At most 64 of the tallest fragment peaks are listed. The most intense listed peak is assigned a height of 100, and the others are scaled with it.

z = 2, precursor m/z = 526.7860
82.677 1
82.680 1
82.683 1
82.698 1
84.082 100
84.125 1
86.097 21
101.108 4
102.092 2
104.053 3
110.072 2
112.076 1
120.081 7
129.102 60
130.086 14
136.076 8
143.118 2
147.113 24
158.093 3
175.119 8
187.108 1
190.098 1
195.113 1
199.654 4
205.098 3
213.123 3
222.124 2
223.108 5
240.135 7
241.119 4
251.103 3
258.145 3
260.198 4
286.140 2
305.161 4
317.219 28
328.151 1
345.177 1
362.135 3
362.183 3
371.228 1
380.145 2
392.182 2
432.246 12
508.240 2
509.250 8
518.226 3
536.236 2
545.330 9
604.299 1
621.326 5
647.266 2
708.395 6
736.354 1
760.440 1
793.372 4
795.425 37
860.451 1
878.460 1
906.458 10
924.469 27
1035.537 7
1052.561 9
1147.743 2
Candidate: KESYLDGLK (confidence 0.99)
Chemical formula: C47H77N11O16
Calculated mass: 1051.5550 Da
Backbone bonds with an ion: 8 of 8
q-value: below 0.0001
Observed mass: 1051.557 Da
Stretches of unproven order: none
What each peak is:
* 84.082 = imm(K-NH3)
* 86.097 = imm(L/I)
* 101.108 = a1
* 129.102 = y1-H2O
* 130.086 = y1-NH3
* 136.076 = imm(Y)
* 147.113 = y1
* 223.108 = int. SY-CO
* 240.135 = b2-H2O
* 241.119 = b2-NH3
* 251.103 = int. SY
* 258.145 = b2
* 260.198 = y2
* 286.140 = int. LDG
* 317.219 = y3
* 328.151 = b3-NH3
* 345.177 = b3
* 362.135 = int. ESY-H2O
* 380.145 = int. ESY
* 392.182 = int. YLD
* 432.246 = y4
* 508.240 = b4
* 545.330 = y5
* 604.299 = b5-NH3
* 621.326 = b5
* 708.395 = y6
* 736.354 = b6
* 793.372 = b7
* 795.425 = y7
* 878.460 = a8
* 906.458 = b8
* 924.469 = y8
* 1052.561 = prec

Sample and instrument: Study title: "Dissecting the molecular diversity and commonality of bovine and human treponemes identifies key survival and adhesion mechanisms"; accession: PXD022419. Recorded for this sample: organism: Treponema phagedenis; material: cell pellet. Digest: trypsin. The mass spectrometer used for acquisition was Q Exactive.